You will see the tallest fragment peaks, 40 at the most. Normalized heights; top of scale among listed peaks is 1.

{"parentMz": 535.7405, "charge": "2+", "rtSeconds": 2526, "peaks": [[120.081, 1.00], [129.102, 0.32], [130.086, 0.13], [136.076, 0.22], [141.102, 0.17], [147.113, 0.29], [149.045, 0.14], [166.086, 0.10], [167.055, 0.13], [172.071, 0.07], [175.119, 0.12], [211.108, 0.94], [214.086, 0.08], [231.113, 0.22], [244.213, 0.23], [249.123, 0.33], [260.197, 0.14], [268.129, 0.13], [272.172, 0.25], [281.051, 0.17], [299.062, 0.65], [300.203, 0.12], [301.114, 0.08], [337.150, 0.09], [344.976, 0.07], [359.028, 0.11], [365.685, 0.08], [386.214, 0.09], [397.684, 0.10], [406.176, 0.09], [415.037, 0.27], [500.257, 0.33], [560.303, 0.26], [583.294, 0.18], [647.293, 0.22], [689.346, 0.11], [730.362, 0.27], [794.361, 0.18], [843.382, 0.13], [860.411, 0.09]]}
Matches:
1. EFFM[+15.9949]NNPR [0.99]
Modified residues: oxidation on M4; Calculated monoisotopic mass: 1069.4651 Da; Precursor error: +1.2 ppm; Matched intensity: 37%; Backbone bonds with an ion: 6 of 7; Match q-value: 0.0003; Protein match: RWD domain-containing protein (EHI_122720, C4M5N0); Protein's organism: Entamoeba histolytica; Neutral mass: 1069.466 Da; Order not fixed by the main ion series: E1-F2
Fragment ions:
- 120.081: F immonium
- 175.119: y1
- 249.123: a2
- 272.172: y2
- 365.685: y6-CH4SO(2+)
- 386.214: y3
- 397.684: y6(2+)
- 406.176: b3-H2O
- 500.257: y4
- 583.294: y5-CH4SO
- 647.293: y5
- 730.362: y6-CH4SO
- 794.361: y6

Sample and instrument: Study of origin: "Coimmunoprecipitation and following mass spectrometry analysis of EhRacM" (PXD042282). Taxonomy: Entamoeba histolytica HM-1:IMSS. Conditions of this sample: strain: HM-1:IMSS; material: trophozoites; genotype: HA-EhRacM overexpression; treatment: DSP crosslinking; medium: BIS medium; extract: anti-HA co-immunoprecipitation eluate. Protein cleavage by trypsin. Mass spectrometer used: Orbitrap Fusion Lumos.